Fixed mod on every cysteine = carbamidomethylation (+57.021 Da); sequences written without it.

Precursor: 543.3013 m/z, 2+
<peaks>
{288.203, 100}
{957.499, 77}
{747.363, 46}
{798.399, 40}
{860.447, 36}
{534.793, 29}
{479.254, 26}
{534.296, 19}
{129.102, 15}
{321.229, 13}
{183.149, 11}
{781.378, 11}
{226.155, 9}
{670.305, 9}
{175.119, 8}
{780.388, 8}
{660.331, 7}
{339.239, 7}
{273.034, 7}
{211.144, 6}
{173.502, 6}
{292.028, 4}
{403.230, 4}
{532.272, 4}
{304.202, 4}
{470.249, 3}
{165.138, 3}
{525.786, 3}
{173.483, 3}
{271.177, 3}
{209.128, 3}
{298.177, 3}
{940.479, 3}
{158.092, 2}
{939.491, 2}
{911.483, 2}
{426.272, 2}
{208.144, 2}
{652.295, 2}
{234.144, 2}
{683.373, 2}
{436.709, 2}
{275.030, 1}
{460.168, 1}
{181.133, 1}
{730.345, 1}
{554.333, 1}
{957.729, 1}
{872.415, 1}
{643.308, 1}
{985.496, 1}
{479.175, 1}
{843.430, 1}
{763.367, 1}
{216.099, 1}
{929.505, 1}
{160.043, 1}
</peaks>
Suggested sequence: KPLSQEDLR 99%
Modified residues: none
Calculated mass: 1084.5877 Da
Precursor mass error: +0.3 ppm
Share of listed intensity explained: 89%
Backbone bonds with an ion: 8 of 8
Protein match: Cis-aconitate decarboxylase (Acod1, P54987)
Organism: Mus musculus
Neutral mass: 1084.588 Da
Residues the ladder does not order: none
Interpreted peaks: 158.092 = y1-NH3 | 175.119 = y1 | 183.149 = internal-PL-CO | 208.144 = b2-H2O | 209.128 = b2-NH3 | 211.144 = internal-PL | 216.099 = internal-SQ | 226.155 = b2 | 271.177 = y2-NH3 | 288.203 = y2 | 298.177 = internal-PLS | 321.229 = b3-H2O | 339.239 = b3 | 403.230 = y3 | 426.272 = b4 | 460.168 = internal-SQED | 470.249 = y8-H2O²⁺ | 479.254 = y8²⁺ | 532.272 = y4 | 534.296 = precursor-H2O²⁺ | 534.793 = precursor-NH3²⁺ | 554.333 = b5 | 643.308 = y5-NH3 | 660.331 = y5 | 670.305 = internal-PLSQED | 683.373 = b6 | 747.363 = y6 | 780.388 = b7-H2O | 781.378 = b7-NH3 | 798.399 = b7 | 860.447 = y7 | 911.483 = b8 | 939.491 = y8-H2O | 940.479 = y8-NH3 | 957.499 = y8

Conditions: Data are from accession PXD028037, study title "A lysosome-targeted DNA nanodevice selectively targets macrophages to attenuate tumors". Sampled organism(s): Mus musculus. The digest was prepared with trypsin. These are HCD spectra acquired on Orbitrap Fusion Lumos.